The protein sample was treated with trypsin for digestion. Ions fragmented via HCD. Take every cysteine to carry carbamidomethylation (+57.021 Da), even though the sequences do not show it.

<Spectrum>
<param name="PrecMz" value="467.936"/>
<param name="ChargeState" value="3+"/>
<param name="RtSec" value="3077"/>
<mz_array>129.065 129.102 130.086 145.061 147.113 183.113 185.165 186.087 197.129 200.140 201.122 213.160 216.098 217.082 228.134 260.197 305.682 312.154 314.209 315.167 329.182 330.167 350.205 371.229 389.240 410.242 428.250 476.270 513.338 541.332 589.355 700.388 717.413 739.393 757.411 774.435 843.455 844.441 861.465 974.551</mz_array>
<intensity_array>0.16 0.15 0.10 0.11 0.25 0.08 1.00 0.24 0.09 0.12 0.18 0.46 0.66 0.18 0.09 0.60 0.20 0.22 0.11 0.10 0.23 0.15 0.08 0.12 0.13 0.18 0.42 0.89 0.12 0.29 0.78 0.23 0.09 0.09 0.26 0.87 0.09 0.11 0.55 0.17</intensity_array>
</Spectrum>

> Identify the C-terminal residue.
Lysine, written K.

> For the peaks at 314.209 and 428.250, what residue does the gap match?
The spacing of 114.041 matches asparagine (N), whose residue mass is 114.043.

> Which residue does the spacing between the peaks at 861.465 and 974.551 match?
The gap is 113.086, which matches leucine or isoleucine (L/I), residue mass 113.084.

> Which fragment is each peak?
147.113 is y1; 260.197 is y2; 389.240 is y3; 476.270 is y4; 589.355 is y5; 717.413 is y6; 774.435 is y7; 861.465 is y8; 974.551 is y9; 213.160 is b2; 314.209 is b3; 428.250 is b4; 541.332 is b5; 129.102 is y1-H2O; 130.086 is y1-NH3; 371.229 is y3-H2O; 700.388 is y6-NH3; 350.205 is y6-H2O 2+; 757.411 is y7-NH3; 843.455 is y8-H2O; 844.441 is y8-NH3; 410.242 is b4-H2O; 185.165 is a2; 513.338 is a5; 145.061 is int. SG; 183.113 is int. VT-H2O; 186.087 is int. GQ; 200.140 is int. NL-CO; 201.122 is int. VT; 216.098 is int. TN; 217.082 is int. SE; 228.134 is int. NL; 312.154 is int. LSE-H2O; 315.167 is int. VTN; 329.182 is int. TNL; 330.167 is int. LSE

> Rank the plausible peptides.
#1 LVTNLSGQLSELK [near certain, 99%]

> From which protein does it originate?
Inositol 1,4,5-trisphosphate-gated calcium channel ITPR1 (ITPR1, Q14643, Homo sapiens), residues 2716 to 2728; the same sequence is also encoded elsewhere (other genes: 1).

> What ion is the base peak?
The peak at m/z 185.165 is assigned to a2, which represents the first 2 residues (LV), charge 1+, minus CO.

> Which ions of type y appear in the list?
y1, y2, y3, y4, y5, y6, y7, y8 and y9.